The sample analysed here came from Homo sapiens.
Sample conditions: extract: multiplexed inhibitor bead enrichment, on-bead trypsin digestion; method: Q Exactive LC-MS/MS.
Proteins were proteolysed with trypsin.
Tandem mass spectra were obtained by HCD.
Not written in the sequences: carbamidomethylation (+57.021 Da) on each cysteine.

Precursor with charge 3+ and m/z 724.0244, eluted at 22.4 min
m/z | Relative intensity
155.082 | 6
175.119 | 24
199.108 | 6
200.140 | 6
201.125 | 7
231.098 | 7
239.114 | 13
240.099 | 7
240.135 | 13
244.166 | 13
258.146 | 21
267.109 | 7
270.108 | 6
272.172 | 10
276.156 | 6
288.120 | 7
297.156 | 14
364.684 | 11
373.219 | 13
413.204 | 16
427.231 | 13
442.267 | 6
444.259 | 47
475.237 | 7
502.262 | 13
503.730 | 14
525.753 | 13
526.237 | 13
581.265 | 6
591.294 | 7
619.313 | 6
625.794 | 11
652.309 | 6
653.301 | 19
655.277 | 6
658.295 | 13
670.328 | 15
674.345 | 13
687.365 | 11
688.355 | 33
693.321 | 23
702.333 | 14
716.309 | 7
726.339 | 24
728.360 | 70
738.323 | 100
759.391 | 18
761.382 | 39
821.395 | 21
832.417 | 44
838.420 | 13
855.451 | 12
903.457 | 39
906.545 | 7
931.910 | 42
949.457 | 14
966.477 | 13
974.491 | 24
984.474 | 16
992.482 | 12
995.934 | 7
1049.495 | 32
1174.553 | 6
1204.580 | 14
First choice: QQQREPAQTEAAASTEPATR (99%)
Formula: C87H144N30O35
Precursor error: +4.8 ppm
Intensity explained: 39%
Bonds covered: 10 of 19
Taxon: Homo sapiens
Precursor neutral mass: 2169.051 Da
Stretches of unproven order: Q1-E5, P6-A7, T9-E10, T15-E16, P17-T19
Assigned peaks:
y1: 175.119
TE internal: 231.098
b2-H2O: 239.114
b2-NH3: 240.099
PAQ internal: 297.156
y4-NH3: 427.231
y4: 444.259
b9-NH3++: 525.753
b11-NH3++: 625.794
b5-H2O: 652.309
b5-NH3: 653.301
b5: 670.328
y6: 674.345
y7: 761.382
b7-NH3: 821.395
y8: 832.417
b7: 838.420
y9: 903.457
b8-NH3: 949.457
b8: 966.477
y10: 974.491
y12: 1204.580